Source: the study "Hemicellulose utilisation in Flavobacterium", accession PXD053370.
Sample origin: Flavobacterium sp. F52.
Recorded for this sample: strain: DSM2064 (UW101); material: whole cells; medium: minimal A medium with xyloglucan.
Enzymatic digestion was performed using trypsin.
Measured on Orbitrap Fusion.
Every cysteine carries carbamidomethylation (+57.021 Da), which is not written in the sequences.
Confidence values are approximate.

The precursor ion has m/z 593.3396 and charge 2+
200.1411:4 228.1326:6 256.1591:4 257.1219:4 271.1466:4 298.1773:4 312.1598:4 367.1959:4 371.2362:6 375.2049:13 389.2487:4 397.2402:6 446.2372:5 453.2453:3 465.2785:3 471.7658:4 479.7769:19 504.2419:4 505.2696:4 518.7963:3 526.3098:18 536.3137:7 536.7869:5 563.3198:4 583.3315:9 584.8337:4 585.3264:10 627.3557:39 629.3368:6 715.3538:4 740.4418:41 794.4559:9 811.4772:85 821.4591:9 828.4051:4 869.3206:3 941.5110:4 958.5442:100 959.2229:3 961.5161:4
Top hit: NIFALTHTLR, 99%
Modified residues: none
Formula: C54H88N16O14
Share of listed intensity explained: 78%
Bond coverage: 7 of 9
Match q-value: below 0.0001
Neutral mass: 1184.665 Da
Order not fixed by the main ion series: T8-R10
Assignments: 200.1411: a2 | 228.1326: b2 | 371.2362: y3-H2O | 375.2049: b3 | 389.2487: y3 | 397.2402: y7-H2O²⁺ | 446.2372: b4 | 453.2453: internal LTHT | 479.7769: y8²⁺ | 526.3098: y4 | 536.3137: y9²⁺ | 584.8337: precursor-NH3²⁺ | 627.3557: y5 | 740.4418: y6 | 794.4559: y7-NH3 | 811.4772: y7 | 941.5110: y8-NH3 | 958.5442: y8